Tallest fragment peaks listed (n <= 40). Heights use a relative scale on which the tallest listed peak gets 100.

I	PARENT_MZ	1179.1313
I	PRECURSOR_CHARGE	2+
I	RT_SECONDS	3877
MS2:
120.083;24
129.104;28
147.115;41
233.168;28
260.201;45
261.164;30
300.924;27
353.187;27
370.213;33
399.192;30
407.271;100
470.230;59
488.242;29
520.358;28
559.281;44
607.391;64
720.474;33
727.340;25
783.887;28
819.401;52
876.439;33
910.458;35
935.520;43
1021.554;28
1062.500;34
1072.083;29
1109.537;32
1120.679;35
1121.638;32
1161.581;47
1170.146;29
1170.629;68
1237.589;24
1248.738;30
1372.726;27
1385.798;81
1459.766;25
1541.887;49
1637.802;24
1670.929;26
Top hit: DVTTAAQEGVHQSELALSIFIK
Match confidence: 90%
Competing matches: none in contention
Molecular formula: C104H169N27O35; Calculated mass: 2356.2274 Da; Precursor mass error: +8.7 ppm; Matched intensity: 79%; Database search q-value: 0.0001; From protein: Acetate kinase (ackA, A0A1D2LLN0); Position in protein: 285-306; Species: Brochothrix thermosphacta
Marked peaks: y1 +K = 147.115; y2 +I = 260.201; y3 +F = 407.271; y4 +I = 520.358; y5 +S = 607.391; y6 +L = 720.474; y10 = 1120.679; y11 +Q = 1248.738; y12 +H = 1385.798; y14 +GV = 1541.887; y15 +E = 1670.929; y17 2+ +AQ = 935.520; y19 2+ +TA = 1021.554; y20 2+ +T = 1072.083; b5 = 488.242; b6 +A = 559.281; b11 = 1109.537; b12 +Q = 1237.589; b14 2+ +SE = 727.340; b15 2+ +L = 783.887; b16 +A = 1637.802; b16 2+ = 819.401; y1-H2O = 129.104; b4-H2O = 399.192; b5-H2O = 470.230; b18-H2O 2+ = 910.458; precursor-NH3 2+ = 1170.629; IF-CO internal = 233.168; IF internal = 261.164; Imm-F = 120.083

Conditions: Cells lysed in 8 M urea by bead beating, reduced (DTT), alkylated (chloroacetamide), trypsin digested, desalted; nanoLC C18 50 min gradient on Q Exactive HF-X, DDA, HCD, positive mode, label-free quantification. The proteins underwent trypsin digestion. Peptides were fragmented with HCD and the spectra were recorded on Q Exactive HF-X.